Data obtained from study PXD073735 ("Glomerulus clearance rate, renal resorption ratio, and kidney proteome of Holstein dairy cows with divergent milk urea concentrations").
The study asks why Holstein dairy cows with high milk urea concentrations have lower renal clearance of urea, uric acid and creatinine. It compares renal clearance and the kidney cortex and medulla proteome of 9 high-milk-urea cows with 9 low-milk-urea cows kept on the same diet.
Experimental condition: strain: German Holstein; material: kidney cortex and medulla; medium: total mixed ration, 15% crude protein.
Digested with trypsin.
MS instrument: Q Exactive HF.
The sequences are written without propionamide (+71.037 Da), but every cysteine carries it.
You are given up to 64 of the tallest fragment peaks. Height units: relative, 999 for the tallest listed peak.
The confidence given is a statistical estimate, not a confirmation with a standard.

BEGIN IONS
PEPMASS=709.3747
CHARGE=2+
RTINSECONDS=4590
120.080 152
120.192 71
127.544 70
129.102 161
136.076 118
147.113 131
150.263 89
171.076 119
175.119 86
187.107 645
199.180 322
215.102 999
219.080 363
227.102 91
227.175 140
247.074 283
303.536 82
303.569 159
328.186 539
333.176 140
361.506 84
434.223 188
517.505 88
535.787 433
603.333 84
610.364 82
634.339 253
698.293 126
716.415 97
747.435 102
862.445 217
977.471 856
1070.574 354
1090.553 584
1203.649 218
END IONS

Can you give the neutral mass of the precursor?
A neutral mass of 1416.735 Da follows from (m/z − 1.00728) × 2.

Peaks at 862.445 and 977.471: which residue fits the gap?
Subtraction gives 115.026, which matches the residue mass of aspartate (D) (115.027).

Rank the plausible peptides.
#1 DVILDDLSITGEK (0.99)

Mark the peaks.
129.102: y1-H2O; 147.113: y1; 187.107: a2; 199.180: int IL-CO; 215.102: b2; 227.175: int IL; 328.186: b3; 333.176: y3; 434.223: y4; 634.339: y6; 862.445: y8; 977.471: y9; 1090.553: y10; 1203.649: y11

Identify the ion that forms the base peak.
m/z 215.102 is assigned as b2, that is, the first 2 residues (DV), charge 1+.

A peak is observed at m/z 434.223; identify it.
m/z 434.223, ion y4, the last 4 residues (TGEK), charge 1+.

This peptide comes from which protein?
Dysferlin (DYSF, A6QQP7), residues 1849 to 1861.